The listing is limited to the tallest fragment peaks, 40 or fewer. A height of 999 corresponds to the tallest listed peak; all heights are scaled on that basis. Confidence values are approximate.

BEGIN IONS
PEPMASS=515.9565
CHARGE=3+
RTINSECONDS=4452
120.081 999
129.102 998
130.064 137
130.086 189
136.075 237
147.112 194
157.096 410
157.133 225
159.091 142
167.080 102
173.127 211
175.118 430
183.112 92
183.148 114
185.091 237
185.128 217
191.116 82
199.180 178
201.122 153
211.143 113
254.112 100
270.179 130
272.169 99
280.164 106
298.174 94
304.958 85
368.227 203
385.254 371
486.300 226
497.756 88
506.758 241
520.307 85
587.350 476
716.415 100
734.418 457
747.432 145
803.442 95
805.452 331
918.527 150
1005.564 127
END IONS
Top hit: GVLSSPSLAFTTPIR
Conf.: high
Mods: none
Error: -5.5 ppm
Intensity explained: 77%
Bonds covered: 10 of 14
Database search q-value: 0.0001
Source protein: Nucleoporin NUP35 (Nup35, Q8R4R6)
Protein positions: 254-268
Organism: Mus musculus
Peak annotations:
- immonium F, 120.081
- a2, 129.102
- b2, 157.096
- LA-CO internal, 157.133
- SP-H2O internal, 167.080
- LS-CO internal, 173.127
- y1, 175.118
- LS-H2O internal, 183.112
- PI-CO internal, 183.148
- SP internal, 185.091
- LA internal, 185.128
- LS internal, 201.122
- PI internal, 211.143
- b3, 270.179
- PSL-H2O internal, 280.164
- PSL internal, 298.174
- y3-NH3, 368.227
- y3, 385.254
- y4, 486.300
- y5, 587.350
- y6-H2O, 716.415
- y6, 734.418
- y7, 805.452
- y8, 918.527
- y9, 1005.564

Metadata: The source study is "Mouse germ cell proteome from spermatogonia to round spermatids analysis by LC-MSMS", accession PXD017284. Species of origin: Mus musculus. Experimental condition: material: male germ cells; fraction: fraction 5. The proteins underwent trypsin digestion. The spectra come from Q Exactive HF, and fragmentation was by HCD.